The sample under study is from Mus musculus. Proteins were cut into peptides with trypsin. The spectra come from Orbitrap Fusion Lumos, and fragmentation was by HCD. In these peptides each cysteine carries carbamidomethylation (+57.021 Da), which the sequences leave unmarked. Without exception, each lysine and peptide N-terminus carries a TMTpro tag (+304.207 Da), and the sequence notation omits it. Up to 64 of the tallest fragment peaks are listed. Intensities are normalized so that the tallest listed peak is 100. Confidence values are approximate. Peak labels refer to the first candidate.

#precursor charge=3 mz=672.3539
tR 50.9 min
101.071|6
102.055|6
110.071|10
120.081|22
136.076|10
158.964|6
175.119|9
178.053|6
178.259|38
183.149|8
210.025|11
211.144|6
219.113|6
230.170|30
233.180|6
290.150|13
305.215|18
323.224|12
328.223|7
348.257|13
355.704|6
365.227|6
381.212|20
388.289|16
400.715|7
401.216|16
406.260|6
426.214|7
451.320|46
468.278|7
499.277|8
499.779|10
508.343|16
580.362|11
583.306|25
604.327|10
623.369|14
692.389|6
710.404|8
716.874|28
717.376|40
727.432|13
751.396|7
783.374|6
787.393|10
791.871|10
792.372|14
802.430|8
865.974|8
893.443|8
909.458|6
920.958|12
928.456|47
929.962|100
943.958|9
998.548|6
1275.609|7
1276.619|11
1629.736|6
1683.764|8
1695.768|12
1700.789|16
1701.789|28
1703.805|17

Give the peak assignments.
E immonium (102.055); F immonium (120.081); Y immonium (136.076); intact tag (305.215); y(3)-NH3(2+) (355.704); y(1) (451.320); b(1) (468.278); y(2) (580.362); b(2) (583.306); y(3)-NH3 (710.404); y(9)(2+) (716.874); y(9)(2+) M+1 (717.376); y(3) (727.432); b(4) (787.393)

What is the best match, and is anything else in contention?
YDGFRESEFEK
Confidence in the match: near certain, 99%
Could also be: -

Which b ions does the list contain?
b1, b2 and b4.

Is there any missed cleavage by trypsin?
Yes, 1; the enzyme did not cut after R5.

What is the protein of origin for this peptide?
FACT complex subunit SSRP1 (Ssrp1, Q08943), residues 74 to 84.

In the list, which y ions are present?
y1, y2, y3 and y9.